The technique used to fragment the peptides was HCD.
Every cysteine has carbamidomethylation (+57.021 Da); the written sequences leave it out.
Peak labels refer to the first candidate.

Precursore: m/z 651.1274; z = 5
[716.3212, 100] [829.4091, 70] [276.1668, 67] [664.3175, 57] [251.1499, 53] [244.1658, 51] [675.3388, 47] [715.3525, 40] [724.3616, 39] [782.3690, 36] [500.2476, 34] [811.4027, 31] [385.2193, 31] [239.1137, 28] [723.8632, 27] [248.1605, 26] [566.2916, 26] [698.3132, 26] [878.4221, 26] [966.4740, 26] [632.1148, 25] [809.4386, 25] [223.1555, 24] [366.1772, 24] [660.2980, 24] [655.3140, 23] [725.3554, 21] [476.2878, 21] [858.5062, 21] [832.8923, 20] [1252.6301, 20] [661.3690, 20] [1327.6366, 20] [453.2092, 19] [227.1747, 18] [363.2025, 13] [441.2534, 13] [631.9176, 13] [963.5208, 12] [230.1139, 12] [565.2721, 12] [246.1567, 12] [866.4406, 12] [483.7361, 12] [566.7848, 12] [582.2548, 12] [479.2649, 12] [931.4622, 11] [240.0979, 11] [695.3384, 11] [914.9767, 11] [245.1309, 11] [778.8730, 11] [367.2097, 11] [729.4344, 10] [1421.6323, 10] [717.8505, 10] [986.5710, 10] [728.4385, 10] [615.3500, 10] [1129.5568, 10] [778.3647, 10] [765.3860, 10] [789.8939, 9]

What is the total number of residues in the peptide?
It has 28 residues.

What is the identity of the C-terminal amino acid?
Lysine, symbol K.

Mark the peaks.
  223.1555 internal LH-CO
  239.1137 internal HT
  248.1605 y(2)+
  251.1499 internal LH
  363.2025 b(4)+
  366.1772 internal DLH
  367.2097 y(3)-H2O+
  385.2193 y(3)+
  453.2092 internal HVTD
  476.2878 b(5)+
  479.2649 internal DLHL
  483.7361 y(8)++
  500.2476 y(4)+
  565.2721 y(9)++
  566.2916 b(10)++
  655.3140 y(11)-H2O++
  661.3690 b(7)+
  664.3175 y(11)++
  698.3132 y(6)-H2O+
  715.3525 b(13)-NH3++
  716.3212 y(6)+
  723.8632 b(13)++
  724.3616 b(13)++ 13C
  778.3647 y(13)++
  778.8730 y(13)++ 13C
  811.4027 y(7)-H2O+
  829.4091 y(7)+
  966.4740 y(8)+
  1129.5568 y(19)++
  1327.6366 y(11)+

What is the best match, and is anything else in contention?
{"PPPAIGQFWHVTDLHLDPTYHITDDHTK": "99%"}

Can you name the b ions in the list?
b4, b5, b7, b10 and b13.

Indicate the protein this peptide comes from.
Cyclic GMP-AMP phosphodiesterase SMPDL3A (SMPDL3A, Q92484), residues 33 to 60.

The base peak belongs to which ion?
The peak at m/z 716.3212 is the ion y(6)+, which here means the last 6 residues (TDDHTK), charge 1+.